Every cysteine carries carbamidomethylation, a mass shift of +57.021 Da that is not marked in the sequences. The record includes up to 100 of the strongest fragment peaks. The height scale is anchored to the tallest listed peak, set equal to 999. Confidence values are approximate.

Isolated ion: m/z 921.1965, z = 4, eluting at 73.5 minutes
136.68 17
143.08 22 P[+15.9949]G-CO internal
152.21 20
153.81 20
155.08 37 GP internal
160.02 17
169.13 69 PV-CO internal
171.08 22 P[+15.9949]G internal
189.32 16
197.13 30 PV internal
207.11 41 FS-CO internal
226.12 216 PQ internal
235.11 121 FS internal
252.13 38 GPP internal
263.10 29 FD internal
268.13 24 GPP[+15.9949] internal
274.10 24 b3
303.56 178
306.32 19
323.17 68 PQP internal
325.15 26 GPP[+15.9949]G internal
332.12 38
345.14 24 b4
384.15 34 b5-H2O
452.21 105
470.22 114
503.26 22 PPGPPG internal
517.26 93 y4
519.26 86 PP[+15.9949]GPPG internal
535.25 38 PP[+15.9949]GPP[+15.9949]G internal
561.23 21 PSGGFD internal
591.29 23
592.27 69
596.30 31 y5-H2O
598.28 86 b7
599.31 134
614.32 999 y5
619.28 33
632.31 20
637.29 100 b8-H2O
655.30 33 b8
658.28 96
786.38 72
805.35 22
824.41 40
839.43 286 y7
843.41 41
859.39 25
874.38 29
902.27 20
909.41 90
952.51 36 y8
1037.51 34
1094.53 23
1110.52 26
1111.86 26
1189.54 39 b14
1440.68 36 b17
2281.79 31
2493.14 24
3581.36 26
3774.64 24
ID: TGDAGPVGPP[+15.9949]GPP[+15.9949]GPPGPPGPPSGGFDFSFLPQPP[+15.9949]QEK
P(correct): 30%
Lower-ranked matches: something unlisted (prob. 70%)
Measured neutral mass: 3680.757 Da

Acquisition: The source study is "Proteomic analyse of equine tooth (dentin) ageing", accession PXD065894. Organism: Equus caballus. Label-free proteomics of equine cheek tooth dentin to find protein changes with ageing and with dental disease (apical infection). Teeth came from three groups of five horses: mature adult, old (healthy, age-matched control for disease) and diseased; this dataset is the dentin part of a four-tissue study. Dentin powder decalcified with EDTA, then guanidine hydrochloride extraction, dialysis, trypsin digestion, C18 ZipTip desalting; nano-LC C18 90 min gradient, Q Exactive HF DDA top16 HCD, label-free quantification. Recorded for this sample: material: dentin. Proteins were cut into peptides with trypsin. Instrument of acquisition: Q Exactive HF.